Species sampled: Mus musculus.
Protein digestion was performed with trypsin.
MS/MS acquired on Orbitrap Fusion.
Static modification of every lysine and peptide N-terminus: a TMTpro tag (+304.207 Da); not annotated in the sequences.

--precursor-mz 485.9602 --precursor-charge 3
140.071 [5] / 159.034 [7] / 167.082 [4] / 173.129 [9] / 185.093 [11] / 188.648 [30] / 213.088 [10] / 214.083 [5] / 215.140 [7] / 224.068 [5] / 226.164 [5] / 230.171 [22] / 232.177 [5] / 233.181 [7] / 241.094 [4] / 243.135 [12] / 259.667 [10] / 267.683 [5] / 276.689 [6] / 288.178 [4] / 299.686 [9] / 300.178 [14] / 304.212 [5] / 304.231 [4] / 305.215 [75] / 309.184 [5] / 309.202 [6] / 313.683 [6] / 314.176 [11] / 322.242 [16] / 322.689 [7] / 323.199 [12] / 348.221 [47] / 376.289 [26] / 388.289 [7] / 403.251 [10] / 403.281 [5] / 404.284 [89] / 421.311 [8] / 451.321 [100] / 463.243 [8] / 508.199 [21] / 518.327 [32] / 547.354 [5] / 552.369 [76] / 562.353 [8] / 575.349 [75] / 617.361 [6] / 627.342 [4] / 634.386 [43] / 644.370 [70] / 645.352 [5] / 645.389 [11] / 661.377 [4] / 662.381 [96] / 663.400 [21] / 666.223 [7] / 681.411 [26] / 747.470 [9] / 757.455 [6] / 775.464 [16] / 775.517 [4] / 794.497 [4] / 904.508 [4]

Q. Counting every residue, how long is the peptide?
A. Residue count: 8.

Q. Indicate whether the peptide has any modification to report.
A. No modification to report.

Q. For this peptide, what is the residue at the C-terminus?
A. Lysine, K.

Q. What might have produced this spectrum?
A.
* VNGSLETK, probability 99%

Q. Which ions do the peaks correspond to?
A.
215.140 int LE-28
226.164 y1^2
243.135 int LE
267.683 y2-18^2
276.689 y2^2
305.215 whole tag
376.289 a1
404.284 b1
451.321 y1
518.327 b2
547.354 a3
552.369 y2
575.349 b3
634.386 a4
644.370 b4-18
645.352 b4-17
662.381 b4
663.400 y3-18
681.411 y3
747.470 a5
757.455 b5-18
775.464 b5
794.497 y4
904.508 b6

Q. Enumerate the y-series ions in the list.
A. y1, y2, y3 and y4.

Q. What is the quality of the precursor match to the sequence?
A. The theoretical m/z is 485.9603, which gives an error of -0.1 ppm.

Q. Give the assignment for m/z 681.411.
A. m/z 681.411: y3, the last 3 residues (ETK), charge 1+.